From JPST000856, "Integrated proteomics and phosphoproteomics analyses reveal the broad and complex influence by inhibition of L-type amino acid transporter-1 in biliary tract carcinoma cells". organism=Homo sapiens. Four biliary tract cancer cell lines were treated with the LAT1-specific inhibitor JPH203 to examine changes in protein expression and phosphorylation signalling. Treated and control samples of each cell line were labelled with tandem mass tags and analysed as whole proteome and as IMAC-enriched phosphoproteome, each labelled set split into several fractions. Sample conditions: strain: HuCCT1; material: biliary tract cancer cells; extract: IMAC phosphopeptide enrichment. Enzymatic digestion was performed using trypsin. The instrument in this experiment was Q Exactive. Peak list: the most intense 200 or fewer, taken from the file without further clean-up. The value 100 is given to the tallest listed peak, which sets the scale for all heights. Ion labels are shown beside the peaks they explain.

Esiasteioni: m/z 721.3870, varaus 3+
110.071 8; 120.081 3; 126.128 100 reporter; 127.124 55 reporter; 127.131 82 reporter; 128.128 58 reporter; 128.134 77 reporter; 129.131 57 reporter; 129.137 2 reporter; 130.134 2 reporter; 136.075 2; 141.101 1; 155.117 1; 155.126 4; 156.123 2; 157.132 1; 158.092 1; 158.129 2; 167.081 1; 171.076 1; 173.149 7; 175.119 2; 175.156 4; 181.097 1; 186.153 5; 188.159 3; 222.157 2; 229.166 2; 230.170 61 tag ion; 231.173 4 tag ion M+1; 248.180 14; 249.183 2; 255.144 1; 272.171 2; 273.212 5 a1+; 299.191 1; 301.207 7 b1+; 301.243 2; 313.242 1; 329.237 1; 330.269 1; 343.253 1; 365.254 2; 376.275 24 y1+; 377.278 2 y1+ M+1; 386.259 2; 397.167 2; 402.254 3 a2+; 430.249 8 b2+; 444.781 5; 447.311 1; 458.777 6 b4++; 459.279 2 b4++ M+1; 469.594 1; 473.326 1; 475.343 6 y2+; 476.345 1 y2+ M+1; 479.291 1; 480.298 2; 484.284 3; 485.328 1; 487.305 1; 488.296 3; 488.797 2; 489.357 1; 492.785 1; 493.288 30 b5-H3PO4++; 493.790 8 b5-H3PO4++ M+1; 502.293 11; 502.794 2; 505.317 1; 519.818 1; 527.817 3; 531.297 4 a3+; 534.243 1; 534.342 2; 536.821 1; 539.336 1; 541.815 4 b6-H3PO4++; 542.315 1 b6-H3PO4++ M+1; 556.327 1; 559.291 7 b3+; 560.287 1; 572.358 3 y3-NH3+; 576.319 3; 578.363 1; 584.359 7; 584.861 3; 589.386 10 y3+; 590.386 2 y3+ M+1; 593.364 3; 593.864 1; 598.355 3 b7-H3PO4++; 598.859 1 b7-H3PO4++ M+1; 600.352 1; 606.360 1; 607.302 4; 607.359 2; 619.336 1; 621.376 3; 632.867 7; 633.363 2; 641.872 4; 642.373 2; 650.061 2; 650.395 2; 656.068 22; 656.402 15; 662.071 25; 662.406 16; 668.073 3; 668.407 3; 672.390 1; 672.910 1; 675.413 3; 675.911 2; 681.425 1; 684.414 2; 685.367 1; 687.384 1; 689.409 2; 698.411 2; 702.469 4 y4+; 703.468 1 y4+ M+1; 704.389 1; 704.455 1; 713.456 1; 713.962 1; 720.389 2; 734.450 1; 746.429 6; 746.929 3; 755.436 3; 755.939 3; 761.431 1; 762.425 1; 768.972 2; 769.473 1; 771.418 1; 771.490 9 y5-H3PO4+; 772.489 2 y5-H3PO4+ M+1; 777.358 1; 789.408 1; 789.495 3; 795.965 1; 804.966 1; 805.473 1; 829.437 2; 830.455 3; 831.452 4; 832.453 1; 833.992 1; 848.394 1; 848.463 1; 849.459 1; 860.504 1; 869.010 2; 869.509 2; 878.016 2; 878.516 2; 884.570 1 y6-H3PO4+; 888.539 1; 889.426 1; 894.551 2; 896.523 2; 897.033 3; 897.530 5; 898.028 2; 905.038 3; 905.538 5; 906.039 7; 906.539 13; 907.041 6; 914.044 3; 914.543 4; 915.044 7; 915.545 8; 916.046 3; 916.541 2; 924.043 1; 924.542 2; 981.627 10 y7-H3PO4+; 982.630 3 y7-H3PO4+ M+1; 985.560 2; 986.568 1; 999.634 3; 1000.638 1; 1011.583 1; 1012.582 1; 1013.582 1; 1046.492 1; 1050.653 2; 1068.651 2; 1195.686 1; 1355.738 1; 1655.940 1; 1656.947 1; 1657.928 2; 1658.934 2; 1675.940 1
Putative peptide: (tmt)-AEEK(tmt)S(ph)PIS(ph)INVK(tmt)
Assignment confidence: near certain
Molecular formula: C81[13C]12H161N18[15N]3O32P2
Calculated mass: 2161.1405 Da
Error: -0.6 ppm
Matched intensity: 60%
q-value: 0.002
Source protein: Cyclin-L1 (CCNL1, Q9UK58)
Location: 348-359
Observed mass: 2161.139 Da